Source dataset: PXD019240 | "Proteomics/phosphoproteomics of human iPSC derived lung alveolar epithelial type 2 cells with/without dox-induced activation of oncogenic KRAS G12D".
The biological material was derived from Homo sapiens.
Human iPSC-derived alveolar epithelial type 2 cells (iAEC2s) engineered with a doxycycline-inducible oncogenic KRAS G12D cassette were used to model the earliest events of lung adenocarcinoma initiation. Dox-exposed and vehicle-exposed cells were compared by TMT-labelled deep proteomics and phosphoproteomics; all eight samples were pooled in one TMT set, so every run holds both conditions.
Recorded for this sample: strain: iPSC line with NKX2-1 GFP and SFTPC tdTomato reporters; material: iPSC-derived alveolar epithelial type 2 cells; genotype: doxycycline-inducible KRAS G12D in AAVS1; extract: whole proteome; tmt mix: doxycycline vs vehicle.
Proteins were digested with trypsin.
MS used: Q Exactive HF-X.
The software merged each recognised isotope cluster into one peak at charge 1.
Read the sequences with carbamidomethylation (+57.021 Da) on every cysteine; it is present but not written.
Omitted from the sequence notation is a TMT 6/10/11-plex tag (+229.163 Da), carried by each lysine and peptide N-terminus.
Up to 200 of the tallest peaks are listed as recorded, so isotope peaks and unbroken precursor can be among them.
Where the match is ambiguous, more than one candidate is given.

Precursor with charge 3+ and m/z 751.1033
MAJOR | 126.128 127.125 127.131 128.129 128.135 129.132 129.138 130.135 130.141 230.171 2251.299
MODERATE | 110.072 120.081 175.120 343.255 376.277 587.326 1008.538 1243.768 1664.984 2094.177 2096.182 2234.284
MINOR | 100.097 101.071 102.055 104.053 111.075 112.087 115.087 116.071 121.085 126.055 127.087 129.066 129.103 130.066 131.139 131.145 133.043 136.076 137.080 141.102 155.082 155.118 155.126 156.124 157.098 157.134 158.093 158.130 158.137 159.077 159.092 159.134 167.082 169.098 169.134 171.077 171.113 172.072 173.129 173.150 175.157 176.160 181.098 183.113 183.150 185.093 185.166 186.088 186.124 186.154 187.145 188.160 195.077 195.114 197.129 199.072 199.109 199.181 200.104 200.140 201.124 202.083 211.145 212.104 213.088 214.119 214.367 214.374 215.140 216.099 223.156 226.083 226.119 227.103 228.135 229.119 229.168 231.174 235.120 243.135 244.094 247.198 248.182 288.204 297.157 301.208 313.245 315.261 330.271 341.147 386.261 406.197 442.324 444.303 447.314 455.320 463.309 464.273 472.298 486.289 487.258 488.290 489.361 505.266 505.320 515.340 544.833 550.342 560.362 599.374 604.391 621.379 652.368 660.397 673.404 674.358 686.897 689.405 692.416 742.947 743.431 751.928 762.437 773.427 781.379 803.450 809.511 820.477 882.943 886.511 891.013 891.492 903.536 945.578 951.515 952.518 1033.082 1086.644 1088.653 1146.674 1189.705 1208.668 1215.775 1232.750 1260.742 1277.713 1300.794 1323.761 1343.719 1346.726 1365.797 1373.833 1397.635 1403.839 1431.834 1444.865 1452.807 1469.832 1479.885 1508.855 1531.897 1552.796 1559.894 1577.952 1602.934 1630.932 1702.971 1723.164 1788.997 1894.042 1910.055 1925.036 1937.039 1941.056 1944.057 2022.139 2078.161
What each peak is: 376.277 is y1, 463.309 is y2, 550.342 is y3, 621.379 is y4, 692.416 is y5, 820.477 is y6, 951.515 is y7, 1008.538 is y8, 1365.797 is y9, 1577.952 is y11, 1664.984 is y12, 343.255 is b1, 472.298 is b2, 587.326 is b3, 674.358 is b4, 773.427 is b5, 886.511 is b6, 1243.768 is b7, 1300.794 is b8, 1431.834 is b9, 1559.894 is b10, 1630.932 is b11, 1788.997 is b13, 223.156 is y2-H2O++, 803.450 is y6-NH3, 315.261 is a1, 444.303 is a2, 1215.775 is a7, 1403.839 is a9, 1531.897 is a10, 1602.934 is a11, 2251.299 is precursor, 101.071 is Imm-Q, 102.055 is Imm-E, 104.053 is Imm-M, 230.171 is intact tag, 126.128 is tag reporter, 127.125 is tag reporter, 127.131 is tag reporter, 128.129 is tag reporter, 128.135 is tag reporter, 129.132 is tag reporter, 129.138 is tag reporter, 130.135 is tag reporter, 130.141 is tag reporter, 131.139 is tag reporter, 131.145 is tag reporter, 231.174 is intact tag isotope, 952.518 is y7 isotope
Top candidate: LEDSVLKGMQAASSK - confident
Molecular formula: C89[13C]12H174N21[15N]3O30S
Theoretical neutral mass: 2250.2862 Da
Explained intensity: 73%
Backbone bonds with an ion: 14 of 14
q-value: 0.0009
Species: Homo sapiens
Measured neutral mass: 2250.288 Da
Order not shown by the fragments: none